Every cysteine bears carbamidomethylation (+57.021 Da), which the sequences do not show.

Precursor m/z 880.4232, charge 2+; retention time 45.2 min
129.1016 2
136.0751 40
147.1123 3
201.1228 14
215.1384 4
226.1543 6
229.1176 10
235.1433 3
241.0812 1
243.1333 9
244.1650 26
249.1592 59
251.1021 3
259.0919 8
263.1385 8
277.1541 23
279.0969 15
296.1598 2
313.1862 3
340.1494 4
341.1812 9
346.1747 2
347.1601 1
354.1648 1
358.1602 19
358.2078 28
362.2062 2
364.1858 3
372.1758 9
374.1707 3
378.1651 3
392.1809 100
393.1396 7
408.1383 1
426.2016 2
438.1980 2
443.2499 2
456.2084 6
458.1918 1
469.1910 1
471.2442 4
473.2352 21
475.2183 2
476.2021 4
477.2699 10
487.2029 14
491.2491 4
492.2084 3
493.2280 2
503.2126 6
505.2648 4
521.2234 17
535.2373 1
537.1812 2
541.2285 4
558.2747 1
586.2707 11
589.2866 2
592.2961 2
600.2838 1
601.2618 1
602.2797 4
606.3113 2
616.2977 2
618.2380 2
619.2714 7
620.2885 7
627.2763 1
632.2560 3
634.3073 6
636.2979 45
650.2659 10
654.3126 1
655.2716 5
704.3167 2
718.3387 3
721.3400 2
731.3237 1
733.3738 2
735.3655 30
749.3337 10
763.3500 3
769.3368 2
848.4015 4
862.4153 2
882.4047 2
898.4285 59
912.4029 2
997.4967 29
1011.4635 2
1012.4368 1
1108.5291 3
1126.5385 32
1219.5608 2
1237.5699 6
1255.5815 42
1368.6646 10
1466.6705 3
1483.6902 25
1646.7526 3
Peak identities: 147.1123 y1, 244.1650 y2, 358.2078 y3, 473.2352 y4, 636.2979 y5, 735.3655 y6, 898.4285 y7, 997.4967 y8, 1126.5385 y9, 1255.5815 y10, 1368.6646 y11, 1483.6902 y12, 1646.7526 y13, 277.1541 b2, 392.1809 b3, 505.2648 b4, 634.3073 b5, 763.3500 b6, 862.4153 b7, 129.1016 y1-H2O, 226.1543 y2-H2O, 341.1812 y3-NH3, 456.2084 y4-NH3, 619.2714 y5-NH3, 718.3387 y6-NH3, 1108.5291 y9-H2O, 1237.5699 y10-H2O, 1466.6705 y12-NH3, 374.1707 b3-H2O, 616.2977 b5-H2O, 249.1592 a2, 364.1858 a3, 477.2699 a4, 606.3113 a5, 201.1228 DI-CO internal, 215.1384 IE-CO internal, 229.1176 DI internal, 235.1433 VY-CO internal, 241.0812 EE-H2O internal, 243.1333 IE internal, 251.1021 YD-CO internal, 259.0919 EE internal, 263.1385 VY internal, 279.0969 YD internal, 340.1494 DIE-H2O internal, 354.1648 IEE-H2O internal, 358.1602 DIE internal, 362.2062 VYV internal, 372.1758 IEE internal, 378.1651 VYD internal, 393.1396 YDN internal, 426.2016 YVY internal, 471.2442 IEEV internal, 487.2029 DIEE internal, 491.2491 EVYV internal, 492.2084 VYDN internal, 521.2234 YDIE internal, 541.2285 YVYD internal, 136.0751 Y immonium
Top candidate: IYDIEEVYVYDNPK
Assignment confidence: 0.99
Monoisotopic mass: 1758.8352 Da; Precursor mass error: -1.9 ppm; Share of listed intensity explained: 88%; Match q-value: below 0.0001; Observed mass: 1758.832 Da

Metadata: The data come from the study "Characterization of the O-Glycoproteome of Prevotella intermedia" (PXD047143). The sample comes from Prevotella intermedia ATCC 25611 = DSM 20706. Sample conditions: strain: ATCC 25611. Protein digestion was performed with trypsin. Instrument used: Orbitrap Fusion Lumos.